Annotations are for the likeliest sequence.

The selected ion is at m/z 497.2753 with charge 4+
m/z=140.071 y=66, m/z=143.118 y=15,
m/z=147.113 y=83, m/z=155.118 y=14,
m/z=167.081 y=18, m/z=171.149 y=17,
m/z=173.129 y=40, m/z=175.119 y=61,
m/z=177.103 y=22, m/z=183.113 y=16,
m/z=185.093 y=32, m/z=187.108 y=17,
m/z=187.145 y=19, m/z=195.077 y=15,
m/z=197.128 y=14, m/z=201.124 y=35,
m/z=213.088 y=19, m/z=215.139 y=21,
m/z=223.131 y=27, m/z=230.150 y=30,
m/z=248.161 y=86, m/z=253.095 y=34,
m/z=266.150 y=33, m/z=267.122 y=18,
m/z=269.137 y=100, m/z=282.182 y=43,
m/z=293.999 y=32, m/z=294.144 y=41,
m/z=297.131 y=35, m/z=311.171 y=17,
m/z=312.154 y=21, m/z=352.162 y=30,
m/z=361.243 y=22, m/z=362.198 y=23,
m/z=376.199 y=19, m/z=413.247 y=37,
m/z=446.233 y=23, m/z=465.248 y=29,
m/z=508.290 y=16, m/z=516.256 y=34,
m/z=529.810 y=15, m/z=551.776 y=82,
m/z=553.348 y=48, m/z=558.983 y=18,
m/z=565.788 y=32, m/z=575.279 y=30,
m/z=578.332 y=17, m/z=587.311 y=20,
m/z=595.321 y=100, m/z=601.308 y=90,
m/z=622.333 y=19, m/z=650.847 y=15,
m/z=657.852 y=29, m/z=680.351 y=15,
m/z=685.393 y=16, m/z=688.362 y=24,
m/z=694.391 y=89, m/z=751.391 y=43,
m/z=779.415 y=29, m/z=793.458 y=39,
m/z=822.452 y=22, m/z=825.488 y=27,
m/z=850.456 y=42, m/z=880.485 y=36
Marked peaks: 147.113 y1 +K, 248.161 y2 +T, 361.243 y3 +I, 825.488 y7, 413.247 y7++, 558.983 y15+++, 213.088 b2 +[-17.0265]-QT, 312.154 b3 +V, 230.150 y2-H2O, 195.077 b2-H2O, 294.144 b3-H2O, 185.093 a2, 352.162 internal VHD, 465.248 internal HDVI
Peptide: [-17.0265]-QTVAGLRESHVHDVIITK
Match confidence: fairly confident
Calculated mass: 1985.0694 Da
Share of listed intensity explained: 23%
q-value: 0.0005
Taxon: Nitrospira moscoviensis
Stretches of unproven order: Q1-T2, A4-V11, H12-I15

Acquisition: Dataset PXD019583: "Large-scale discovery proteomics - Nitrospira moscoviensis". The sample is from Nitrospira moscoviensis. Sample conditions: strain: M-1; genome: NZ_CP011801.1; material: cells; medium: NOB mineral salts medium with nitrite; setting: membrane bioreactor, steady state; extract: membrane protein fraction (DDM solubilised). Proteins were subjected to digestion with trypsin. The instrument was Q Exactive.